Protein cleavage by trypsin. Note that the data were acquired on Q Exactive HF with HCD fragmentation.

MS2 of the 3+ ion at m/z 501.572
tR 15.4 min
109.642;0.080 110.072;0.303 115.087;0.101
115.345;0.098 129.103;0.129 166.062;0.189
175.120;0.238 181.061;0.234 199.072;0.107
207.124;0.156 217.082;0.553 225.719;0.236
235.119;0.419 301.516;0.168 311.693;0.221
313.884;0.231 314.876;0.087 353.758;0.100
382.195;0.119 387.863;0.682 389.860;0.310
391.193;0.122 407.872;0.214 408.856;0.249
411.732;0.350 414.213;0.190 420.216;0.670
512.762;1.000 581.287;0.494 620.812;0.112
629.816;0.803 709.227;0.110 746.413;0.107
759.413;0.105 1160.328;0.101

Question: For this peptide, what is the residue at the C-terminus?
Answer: R, arginine.

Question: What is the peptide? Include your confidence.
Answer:
1. DEPHSDAEKYRR, very high, 99%

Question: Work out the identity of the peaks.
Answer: y1 = 175.120, y4++ = 311.693, y6++ = 411.732, y8++ = 512.762, y9++ = 581.287, y9+++ = 387.863, y10++ = 629.816, y10+++ = 420.216, y10-H2O++ = 620.812, a2 = 217.082, int. PH-CO = 207.124, int. PH = 235.119, imm H = 110.072